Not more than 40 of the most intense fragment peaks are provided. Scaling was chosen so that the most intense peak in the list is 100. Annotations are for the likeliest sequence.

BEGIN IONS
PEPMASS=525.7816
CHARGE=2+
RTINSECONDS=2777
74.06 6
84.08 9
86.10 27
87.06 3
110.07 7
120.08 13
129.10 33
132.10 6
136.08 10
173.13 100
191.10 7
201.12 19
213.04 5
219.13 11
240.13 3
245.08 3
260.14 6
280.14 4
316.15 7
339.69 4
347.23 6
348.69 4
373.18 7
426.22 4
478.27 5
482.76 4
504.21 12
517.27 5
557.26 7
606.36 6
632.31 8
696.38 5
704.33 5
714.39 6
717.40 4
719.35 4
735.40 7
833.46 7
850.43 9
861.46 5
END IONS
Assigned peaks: y1 = 132.10, y2 = 219.13, y3 = 347.23, y4 = 478.27, y5 = 606.36, y6 = 735.40, y7 = 850.43, b2 = 201.12, b3 = 316.15, b6 = 704.33, y6-18 = 717.40, a2 = 173.13, p-17^2+ = 517.27, int. DE = 245.08, int. KM = 260.14, int. DEK = 373.18, int. DEKM = 504.21, imm(K-17) = 84.08, imm(L/I) = 86.10
Sequence: SLDEKMKSL (prob. 0.99)
Elemental formula: C44H79N11O16S; Calculated mass: 1049.5427 Da; Error: +5.7 ppm; Share of listed intensity explained: 63%; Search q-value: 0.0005; Protein: Protein S100-A13 (S100A13, Q99584); Position in protein: 55-63; Observed mass: 1049.549 Da; Residues whose order the peaks leave open: S1-L2

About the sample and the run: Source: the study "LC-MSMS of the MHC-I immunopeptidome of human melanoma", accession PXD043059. The biological source of the sample is Homo sapiens. Recorded for this sample: extract: MHC class I immunoprecipitated peptides. Take into account that no protease digestion was applied to these peptides. The instrument in this experiment was orbitrap.